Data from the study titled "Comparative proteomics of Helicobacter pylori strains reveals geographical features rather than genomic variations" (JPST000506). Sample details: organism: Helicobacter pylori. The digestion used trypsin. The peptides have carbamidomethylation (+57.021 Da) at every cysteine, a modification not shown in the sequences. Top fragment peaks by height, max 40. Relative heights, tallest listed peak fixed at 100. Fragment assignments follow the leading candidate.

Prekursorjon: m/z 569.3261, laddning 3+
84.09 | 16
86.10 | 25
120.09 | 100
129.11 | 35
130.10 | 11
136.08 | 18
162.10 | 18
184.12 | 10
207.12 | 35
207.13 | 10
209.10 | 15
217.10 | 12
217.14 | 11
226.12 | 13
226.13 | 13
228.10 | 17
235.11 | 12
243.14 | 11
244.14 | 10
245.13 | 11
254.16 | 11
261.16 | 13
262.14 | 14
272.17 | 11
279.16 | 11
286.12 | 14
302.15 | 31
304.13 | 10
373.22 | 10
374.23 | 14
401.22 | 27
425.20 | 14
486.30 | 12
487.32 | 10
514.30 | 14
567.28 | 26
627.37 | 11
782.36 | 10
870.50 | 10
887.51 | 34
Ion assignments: 261.16 [y2] | 374.23 [y3] | 487.32 [y4] | 887.51 [y8] | 235.11 [b2] | 243.14 [y2-H2O] | 244.14 [y2-NH3] | 870.50 [y8-NH3] | 217.10 [b2-H2O] | 304.13 [b3-H2O] | 401.22 [b8-H2O^2+] | 207.12 [a2] | 373.22 [internal KPF] | 514.30 [internal PFGVL]
What it could be:
1. FSSALANKPFGVLLNK [0.90]
Mass error: +0.1 ppm
Matched intensity: 31%
Cleavages seen: 5 of 15
Protein: GTPase Obg (obg, O25074)
Taxon: Helicobacter pylori
Residues whose order the peaks leave open: F1-S2, S3-K8, P9-V12, N15-K16